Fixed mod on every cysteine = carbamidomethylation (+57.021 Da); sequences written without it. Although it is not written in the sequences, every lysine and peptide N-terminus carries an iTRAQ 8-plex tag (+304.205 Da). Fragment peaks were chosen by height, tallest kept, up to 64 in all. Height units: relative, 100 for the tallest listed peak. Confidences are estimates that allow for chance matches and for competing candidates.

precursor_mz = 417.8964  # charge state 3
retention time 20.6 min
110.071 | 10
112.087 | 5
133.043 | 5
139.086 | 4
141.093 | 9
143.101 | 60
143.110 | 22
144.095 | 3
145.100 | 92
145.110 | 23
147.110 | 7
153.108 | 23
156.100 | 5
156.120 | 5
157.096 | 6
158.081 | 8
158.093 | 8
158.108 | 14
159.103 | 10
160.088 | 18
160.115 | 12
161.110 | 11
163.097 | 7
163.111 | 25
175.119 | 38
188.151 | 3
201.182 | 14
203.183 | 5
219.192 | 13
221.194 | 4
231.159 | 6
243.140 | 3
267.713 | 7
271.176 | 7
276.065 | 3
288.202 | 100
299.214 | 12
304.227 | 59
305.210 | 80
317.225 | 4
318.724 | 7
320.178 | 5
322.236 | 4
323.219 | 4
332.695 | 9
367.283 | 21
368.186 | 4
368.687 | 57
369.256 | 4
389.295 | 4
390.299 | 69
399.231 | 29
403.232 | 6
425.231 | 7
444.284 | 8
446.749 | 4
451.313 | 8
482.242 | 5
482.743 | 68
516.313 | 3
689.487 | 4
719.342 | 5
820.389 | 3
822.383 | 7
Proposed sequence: RCDIDIR [toss-up]; RCDIDLR [toss-up]
The sequence fits with Ile and with Leu.
Observed mass: 1250.667 Da
Fragment annotation, taking the likeliest candidate: {"112.087": "Imm-R-NH3", "133.043": "Imm-C(cam)", "158.093": "y1-NH3", "175.119": "y1", "231.159": "b1++", "271.176": "y2-NH3", "288.202": "y2", "305.210": "intact tag", "368.687": "b3++", "403.232": "y3", "425.231": "b4++", "482.743": "b5++", "516.313": "y4", "719.342": "b3-NH3"}

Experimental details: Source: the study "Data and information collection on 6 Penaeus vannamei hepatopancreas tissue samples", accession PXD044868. Species sampled: Penaeus vannamei. Conditions of this sample: material: hepatopancreas; treatment: white spot syndrome virus infection; time: 12 h post infection. For digestion, trypsin was used. Instrument: Q Exactive HF.